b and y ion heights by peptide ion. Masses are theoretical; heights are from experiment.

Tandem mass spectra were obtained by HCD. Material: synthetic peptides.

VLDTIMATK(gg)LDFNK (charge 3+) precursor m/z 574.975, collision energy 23
147.113(80) y1,
213.160(300) b2,
261.156(60) y2,
328.187(50) b3,
408.224(40) y3,
490.264(40) y7^2,
523.251(70) y4,
525.783(50) y8^2,
591.303(130) y9^2,
636.335(100) y5,
647.845(70) y10^2,
698.369(120) y11^2,
744.396(40) b7,
755.882(1000) y12^2,
812.424(230) y13^2,
979.521(70) y7,
1050.558(60) y8,
1181.598(60) y9

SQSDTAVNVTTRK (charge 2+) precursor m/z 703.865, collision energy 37
216.098(850) b2,
303.130(110) b3,
303.214(60) y2,
404.262(80) y3,
409.248(10) y7^2,
418.157(80) b4,
444.767(10) y8^2,
495.291(50) y9^2,
505.309(350) y4,
519.205(40) b5,
552.804(10) y10^2,
590.242(30) b6,
596.320(80) y11^2,
604.378(170) y5,
718.421(800) y6,
817.489(620) y7,
888.526(510) y8,
989.574(550) y9,
1104.601(310) y10,
1191.633(1000) y11

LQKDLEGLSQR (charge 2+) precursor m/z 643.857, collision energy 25
175.119(40) y1,
242.150(500) b2,
303.178(20) y2,
370.245(50) b3,
390.210(140) y3,
485.272(140) b4,
503.294(40) y4,
523.285(1000) y9^2,
560.315(360) y5,
587.315(200) y10^2,
598.356(110) b5,
689.358(250) y6,
727.398(130) b6,
784.420(20) b7,
802.442(230) y7,
897.504(60) b8,
917.469(600) y8,
984.536(10) b9,
1045.564(670) y9,
1112.595(20) b10

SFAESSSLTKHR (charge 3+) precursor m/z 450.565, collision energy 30
175.119(180) y1,
235.108(190) b2,
306.145(30) b3,
312.178(120) y2,
371.222(60) y6^2,
414.738(50) y7^2,
440.273(70) y3,
458.254(380) y8^2,
522.775(220) y9^2,
541.320(130) y4,
558.294(1000) y10^2,
654.405(90) y5,
741.437(120) y6,
828.469(60) y7,
915.501(170) y8